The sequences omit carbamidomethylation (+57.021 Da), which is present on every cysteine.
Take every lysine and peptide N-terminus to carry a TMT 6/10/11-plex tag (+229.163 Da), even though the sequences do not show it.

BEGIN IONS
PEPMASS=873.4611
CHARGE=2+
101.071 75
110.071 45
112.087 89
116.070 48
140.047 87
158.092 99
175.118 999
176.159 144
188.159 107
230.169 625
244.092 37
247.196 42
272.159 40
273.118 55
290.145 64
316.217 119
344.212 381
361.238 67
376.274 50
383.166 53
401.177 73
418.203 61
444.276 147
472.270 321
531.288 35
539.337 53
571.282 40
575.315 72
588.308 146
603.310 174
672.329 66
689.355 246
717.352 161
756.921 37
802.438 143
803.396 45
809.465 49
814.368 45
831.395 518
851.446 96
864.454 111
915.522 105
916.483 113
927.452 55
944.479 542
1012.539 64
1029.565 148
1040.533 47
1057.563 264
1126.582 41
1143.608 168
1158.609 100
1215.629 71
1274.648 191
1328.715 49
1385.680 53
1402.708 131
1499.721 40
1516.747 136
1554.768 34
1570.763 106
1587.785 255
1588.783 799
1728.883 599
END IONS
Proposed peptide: NQMNNLITGLQDR
Estimated confidence: 99%
Elemental formula: C69[13C]4H125N22[15N]O24S; Matched intensity: 72%; Protein match: Nucleolar protein 58 (NEMVEDRAFT_v1g238448, A7RI45); Protein's organism: Nematostella vectensis; Neutral mass: 1744.908 Da; Residues whose order the peaks leave open: none
Assignments: imm. Q at 101.071 | imm. R-NH3 at 112.087 | y1-NH3 at 158.092 | y1 at 175.118 | whole tag at 230.169 | internal-QD at 244.092 | internal-ITG at 272.159 | y2-NH3 at 273.118 | y2 at 290.145 | a1 at 316.217 | b1 at 344.212 | y3-NH3 at 401.177 | y3 at 418.203 | a2 at 444.276 | b2 at 472.270 | y4 at 531.288 | y5-NH3 at 571.282 | a3 at 575.315 | y5 at 588.308 | b3 at 603.310 | y6-NH3 at 672.329 | y6 at 689.355 | b4 at 717.352 | y7 at 802.438 | a5 at 803.396 | b5-NH3 at 814.368 | b5 at 831.395 | precursor-H2O++ at 864.454 | y8 at 915.522 | a6 at 916.483 | b6-NH3 at 927.452 | b6 at 944.479 | y9-NH3 at 1012.539 | y9 at 1029.565 | b7-NH3 at 1040.533 | b7 at 1057.563 | y10-NH3 at 1126.582 | y10 at 1143.608 | b8 at 1158.609 | b9 at 1215.629 | y11 at 1274.648 | b10 at 1328.715 | y12-NH3 at 1385.680 | y12 at 1402.708 | b12-NH3 at 1554.768

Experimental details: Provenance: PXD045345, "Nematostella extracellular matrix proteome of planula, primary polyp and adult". The material is from Nematostella vectensis. Conditions of this sample: material: decellularized mesoglea (extracellular matrix). Digest: trypsin. The instrument in this experiment was Q Exactive.